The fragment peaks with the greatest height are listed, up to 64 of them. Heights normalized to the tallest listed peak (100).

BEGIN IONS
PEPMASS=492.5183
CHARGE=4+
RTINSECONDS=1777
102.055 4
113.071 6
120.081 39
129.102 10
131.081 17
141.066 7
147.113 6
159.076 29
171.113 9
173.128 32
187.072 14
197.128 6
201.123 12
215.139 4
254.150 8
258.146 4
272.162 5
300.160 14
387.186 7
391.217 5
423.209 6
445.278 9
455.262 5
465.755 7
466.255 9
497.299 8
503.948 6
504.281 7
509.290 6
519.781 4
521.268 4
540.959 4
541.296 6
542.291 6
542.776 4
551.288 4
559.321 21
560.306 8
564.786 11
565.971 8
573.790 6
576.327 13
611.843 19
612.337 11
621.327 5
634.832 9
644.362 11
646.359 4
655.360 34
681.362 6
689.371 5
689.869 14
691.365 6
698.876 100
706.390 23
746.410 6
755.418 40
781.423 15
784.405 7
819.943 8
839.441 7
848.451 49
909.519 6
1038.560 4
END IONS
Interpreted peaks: 147.113 (y1 +K) | 497.299 (y4 +GRH) | 644.362 (y5 +F) | 781.423 (y6 +H) | 391.217 (y6 2+) | 909.519 (y7 +K) | 455.262 (y7 2+) | 1038.560 (y8 +E) | 519.781 (y8 2+) | 576.327 (y9 2+ +L) | 611.843 (y10 2+ +A) | 655.360 (y11 2+ +S) | 698.876 (y12 2+ +S) | 466.255 (y12 3+) | 755.418 (y13 2+ +I) | 503.948 (y13 3+) | 819.943 (y14 2+ +E) | 848.451 (y15 2+ +G) | 565.971 (y15 3+) | 159.076 (b2 +AS) | 272.162 (b3 +L) | 129.102 (y1-H2O) | 646.359 (y11-H2O 2+) | 689.869 (y12-H2O 2+) | 746.410 (y13-H2O 2+) | 839.441 (y15-H2O 2+) | 141.066 (b2-H2O) | 254.150 (b3-H2O) | 131.081 (a2) | 171.113 (int. LG) | 173.128 (int. SL-CO) | 187.072 (int. GE) | 201.123 (int. SL) | 258.146 (int. EK) | 387.186 (int. SLGE) | 102.055 (imm E) | 120.081 (imm F) | 504.281 (y13 3+ M+1)
Candidate: ASLGEISSALEKHFGRHK
Estimated probability: 0.99
Mods: none | Chemical formula: C86H139N27O26 | Matched intensity: 74% | Bonds covered: 14 of 17 | From protein: methylmalonyl-CoA mutase (Amuc_1983, B2UNS8) | Organism: Akkermansia muciniphila | Measured neutral mass: 1966.044 Da | Residues the ladder does not order: A1-S2, G15-H17

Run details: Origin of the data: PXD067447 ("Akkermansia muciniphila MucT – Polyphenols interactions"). Taxonomy: Akkermansia muciniphila ATCC BAA-835. Sample conditions: strain: MucT (ATCC BAA-835); material: cells; medium: basal medium; treatment: vehicle control; time: 21 h. The protease used was trypsin. Instrument: Orbitrap Exploris 480 (fragmentation by HCD).